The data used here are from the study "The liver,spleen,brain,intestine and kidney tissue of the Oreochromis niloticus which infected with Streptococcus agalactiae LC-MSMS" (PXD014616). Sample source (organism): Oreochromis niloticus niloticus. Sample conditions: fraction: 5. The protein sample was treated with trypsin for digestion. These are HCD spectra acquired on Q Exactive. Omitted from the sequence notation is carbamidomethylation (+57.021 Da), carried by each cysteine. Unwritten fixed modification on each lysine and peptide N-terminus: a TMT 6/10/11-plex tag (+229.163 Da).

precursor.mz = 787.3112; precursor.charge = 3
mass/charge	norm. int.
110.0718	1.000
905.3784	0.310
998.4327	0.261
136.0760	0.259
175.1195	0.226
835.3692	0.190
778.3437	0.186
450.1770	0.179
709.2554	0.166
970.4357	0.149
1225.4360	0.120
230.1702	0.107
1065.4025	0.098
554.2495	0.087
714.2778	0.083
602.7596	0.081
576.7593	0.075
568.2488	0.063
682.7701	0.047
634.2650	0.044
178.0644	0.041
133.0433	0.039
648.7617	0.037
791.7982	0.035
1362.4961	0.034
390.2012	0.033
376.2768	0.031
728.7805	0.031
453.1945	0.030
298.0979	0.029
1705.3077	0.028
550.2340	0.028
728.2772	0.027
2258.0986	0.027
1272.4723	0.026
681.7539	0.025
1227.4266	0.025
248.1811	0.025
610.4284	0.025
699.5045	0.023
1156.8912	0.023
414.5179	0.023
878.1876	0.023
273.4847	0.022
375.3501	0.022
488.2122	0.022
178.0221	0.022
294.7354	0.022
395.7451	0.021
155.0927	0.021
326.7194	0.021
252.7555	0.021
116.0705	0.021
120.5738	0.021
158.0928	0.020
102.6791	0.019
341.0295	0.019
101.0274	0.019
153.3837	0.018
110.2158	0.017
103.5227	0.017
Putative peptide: CCLDGYHCCPVGSDCDR, probability 0.99
Mods: only the fixed ones; Theoretical neutral mass: 2358.9111 Da; Matched intensity: 77%; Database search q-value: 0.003; From protein: Progranulin (LOC109196647, I3JXP5); Protein positions: 154-170; Observed mass: 2358.912 Da
Fragment assignments:
110.0718  imm. H
133.0433  imm. C(cam)
136.0760  imm. Y
158.0928  y1-NH3
175.1195  y1
230.1702  cleaved tag
298.0979  int. HC
390.2012  b1
450.1770  y3
453.1945  y8++
550.2340  b2
568.2488  b7++
681.7539  y11++
709.2554  y6
728.2772  b9++
728.7805  b9++ M+1
778.3437  b4
791.7982  y13++
835.3692  b5
905.3784  y8
970.4357  a6
998.4327  b6
1065.4025  y9
1225.4360  y10
1362.4961  y11